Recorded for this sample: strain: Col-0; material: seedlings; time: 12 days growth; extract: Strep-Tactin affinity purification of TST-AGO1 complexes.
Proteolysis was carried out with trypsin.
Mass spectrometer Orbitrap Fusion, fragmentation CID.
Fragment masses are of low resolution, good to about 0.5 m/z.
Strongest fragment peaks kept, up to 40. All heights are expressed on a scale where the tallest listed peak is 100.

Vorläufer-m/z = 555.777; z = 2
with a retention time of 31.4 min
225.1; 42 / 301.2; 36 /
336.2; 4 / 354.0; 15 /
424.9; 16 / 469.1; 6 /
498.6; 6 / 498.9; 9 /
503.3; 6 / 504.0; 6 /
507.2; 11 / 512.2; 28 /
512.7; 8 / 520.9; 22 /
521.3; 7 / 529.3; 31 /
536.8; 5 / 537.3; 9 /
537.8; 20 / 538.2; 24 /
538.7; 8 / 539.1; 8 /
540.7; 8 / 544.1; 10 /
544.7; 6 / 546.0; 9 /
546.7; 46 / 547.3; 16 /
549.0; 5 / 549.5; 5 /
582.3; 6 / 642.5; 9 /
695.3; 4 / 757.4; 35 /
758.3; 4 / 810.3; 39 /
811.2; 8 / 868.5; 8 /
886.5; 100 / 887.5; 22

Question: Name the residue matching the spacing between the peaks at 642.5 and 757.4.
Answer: Here the gap is 114.9, a match for aspartate (D) with its residue mass of 115.0.

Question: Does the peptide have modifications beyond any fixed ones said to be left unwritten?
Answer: No, none.

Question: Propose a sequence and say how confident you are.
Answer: SHEDLLDGPK, probability 99%

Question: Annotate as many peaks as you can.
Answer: b2 = 225.1, y3 = 301.2, b3-H2O = 336.2, b3 = 354.0, b4 = 469.1, y9-H2O++ = 503.3, y5-NH3 or y9++ = 512.2, y5 = 529.3, parent-H2O++ = 546.7, b5 = 582.3, y6 = 642.5, b6 = 695.3, y7 = 757.4, y7 13C = 758.3, b7 = 810.3, b7 13C = 811.2, y8-H2O = 868.5, y8 = 886.5, y8 13C = 887.5